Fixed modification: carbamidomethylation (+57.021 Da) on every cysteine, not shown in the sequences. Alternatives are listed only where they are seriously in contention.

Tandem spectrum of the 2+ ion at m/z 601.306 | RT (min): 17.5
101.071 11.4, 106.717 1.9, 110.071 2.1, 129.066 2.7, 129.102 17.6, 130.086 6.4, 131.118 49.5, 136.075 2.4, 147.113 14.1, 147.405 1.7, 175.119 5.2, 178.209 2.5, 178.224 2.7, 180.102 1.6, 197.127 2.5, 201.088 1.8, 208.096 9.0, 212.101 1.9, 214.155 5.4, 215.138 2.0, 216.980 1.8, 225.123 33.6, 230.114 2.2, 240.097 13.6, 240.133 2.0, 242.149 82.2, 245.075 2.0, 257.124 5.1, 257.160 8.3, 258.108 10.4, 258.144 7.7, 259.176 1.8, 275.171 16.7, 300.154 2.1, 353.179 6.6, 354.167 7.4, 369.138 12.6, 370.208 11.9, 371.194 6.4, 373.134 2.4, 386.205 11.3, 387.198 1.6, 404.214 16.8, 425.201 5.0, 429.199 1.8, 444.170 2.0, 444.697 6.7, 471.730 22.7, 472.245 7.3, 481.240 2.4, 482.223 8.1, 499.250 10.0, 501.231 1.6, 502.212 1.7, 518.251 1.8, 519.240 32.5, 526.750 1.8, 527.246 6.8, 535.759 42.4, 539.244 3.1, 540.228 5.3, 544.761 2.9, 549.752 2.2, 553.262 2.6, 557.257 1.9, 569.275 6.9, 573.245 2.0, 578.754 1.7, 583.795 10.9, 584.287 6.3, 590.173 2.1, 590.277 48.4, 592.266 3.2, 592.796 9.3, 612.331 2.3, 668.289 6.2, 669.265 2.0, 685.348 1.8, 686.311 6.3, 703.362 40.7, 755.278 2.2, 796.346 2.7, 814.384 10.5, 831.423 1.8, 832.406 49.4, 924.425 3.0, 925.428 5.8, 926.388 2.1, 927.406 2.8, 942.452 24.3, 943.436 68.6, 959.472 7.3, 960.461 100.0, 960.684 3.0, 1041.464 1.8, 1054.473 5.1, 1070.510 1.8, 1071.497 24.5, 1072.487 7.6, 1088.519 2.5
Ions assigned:
mz,ion
147.113,y1 +K
275.171,y2 +Q
404.214,y3 +E
519.240,y4 +N[Deamidated]
590.277,y5 +A
703.362,y6 +L
832.406,y7 +E
960.461,y8 +Q
1088.519,y9 +Q
544.761,y9^2
242.149,b2 +LQ
370.208,b3 +Q
499.250,b4 +E
612.331,b5 +L
129.102,y1-18
130.086,y1-17
257.160,y2-18
258.144,y2-17
386.205,y3-18
501.231,y4-18
502.212,y4-17
573.245,y5-17
685.348,y6-18
942.452,y8-18
943.436,y8-17
471.730,y8-18^2
1070.510,y9-18
1071.497,y9-17
535.759,y9-18^2
225.123,b2-17
353.179,b3-17
481.240,b4-18
482.223,b4-17
214.155,a2
592.796,precursor-17^2
230.114,internal QE-28
240.097,internal QE-18
245.075,internal N[Deamidated]E
257.124,internal QQ
258.108,internal QE
300.154,internal LAN[Deamidated]
371.194,internal QEL
373.134,internal N[Deamidated]EQ
429.199,internal ELAN[Deamidated]
444.170,internal AN[Deamidated]EQ
101.071,Imm-Q
1072.487,y9-17 isotope
Leading candidate: LQQELAN[Deamidated]EQK - confident, 99%
Chemical formula: C50H84N14O20; Observed mass: 1200.597 Da

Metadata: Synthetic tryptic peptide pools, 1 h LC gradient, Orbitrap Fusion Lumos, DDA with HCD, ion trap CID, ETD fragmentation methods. Recorded for this sample: run type: standard; material: synthetic tryptic peptide pool. These are HCD spectra. These are synthetic peptides, not a digest.